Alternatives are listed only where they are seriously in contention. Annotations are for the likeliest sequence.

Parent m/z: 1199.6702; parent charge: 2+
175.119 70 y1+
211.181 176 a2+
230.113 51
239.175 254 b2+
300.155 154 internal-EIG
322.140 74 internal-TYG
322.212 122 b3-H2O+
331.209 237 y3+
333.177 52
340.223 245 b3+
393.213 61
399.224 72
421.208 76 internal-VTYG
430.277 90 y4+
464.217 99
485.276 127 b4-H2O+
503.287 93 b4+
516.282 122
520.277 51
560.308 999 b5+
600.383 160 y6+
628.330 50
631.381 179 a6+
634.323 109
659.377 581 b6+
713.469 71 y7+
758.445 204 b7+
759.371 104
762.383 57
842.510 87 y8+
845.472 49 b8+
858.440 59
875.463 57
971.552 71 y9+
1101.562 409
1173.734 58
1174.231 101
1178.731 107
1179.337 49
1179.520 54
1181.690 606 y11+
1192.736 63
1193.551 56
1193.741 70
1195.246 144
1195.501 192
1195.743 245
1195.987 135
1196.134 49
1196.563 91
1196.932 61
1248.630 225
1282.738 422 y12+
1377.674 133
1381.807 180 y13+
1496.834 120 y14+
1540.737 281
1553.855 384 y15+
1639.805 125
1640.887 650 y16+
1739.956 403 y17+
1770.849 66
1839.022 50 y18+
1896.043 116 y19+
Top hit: [Delta:H(2)C(2)]-LVTYGVVSGDVTPIEEIGLVGVR (prob. 90%)
Precursor error: +4.3 ppm
Species: Synechocystis sp.
Precursor neutral mass: 2397.326 Da

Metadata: Sample from Synechocystis sp. PCC 6803 substr. GT-I. Experimental condition: strain: PCC 6803 substrain GT-I; material: cells; medium: BG-11; setting: turbidostat photobioreactor, artificial day-night light regime, 7% CO2. Enzyme: trypsin. The spectra come from Q Exactive HF, and fragmentation was by HCD.